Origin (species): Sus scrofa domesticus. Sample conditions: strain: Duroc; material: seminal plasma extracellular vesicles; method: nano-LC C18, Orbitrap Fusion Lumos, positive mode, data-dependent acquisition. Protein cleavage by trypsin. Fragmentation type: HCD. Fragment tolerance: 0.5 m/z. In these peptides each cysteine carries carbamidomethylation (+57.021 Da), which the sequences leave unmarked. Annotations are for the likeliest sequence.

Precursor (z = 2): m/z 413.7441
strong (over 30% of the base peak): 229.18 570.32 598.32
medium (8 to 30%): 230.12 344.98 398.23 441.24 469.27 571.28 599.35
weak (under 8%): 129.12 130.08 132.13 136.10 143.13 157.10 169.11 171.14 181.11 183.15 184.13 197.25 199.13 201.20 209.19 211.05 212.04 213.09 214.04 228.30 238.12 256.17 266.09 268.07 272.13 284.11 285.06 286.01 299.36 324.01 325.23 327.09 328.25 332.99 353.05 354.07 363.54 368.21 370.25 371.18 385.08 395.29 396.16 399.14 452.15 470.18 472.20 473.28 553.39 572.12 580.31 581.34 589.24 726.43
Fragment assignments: b6 = 598.32 | y2 = 229.18 | a6 = 570.32 | b5 = 469.27 | b6 iso1 = 599.35 | b4 = 398.23 | a5 = 441.24 | b6-18 = 580.31 | a1 = 129.12 | b5 iso1 = 470.18 | b3 = 327.09 | y1 = 132.13 | b4 iso1 = 399.14
Top hit: RGIAAEPL - 99%
Modified residues: none
Calculated monoisotopic mass: 825.4709 Da
Precursor error: +3.4 ppm
Intensity explained: 65%
Backbone bonds with an ion: 5 of 7
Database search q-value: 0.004
From protein: Beta-hexosaminidase subunit beta (HEXB, Q29548)
Residues: 513-520
Protein's organism: Sus scrofa
Residues the ladder does not order: R1-I3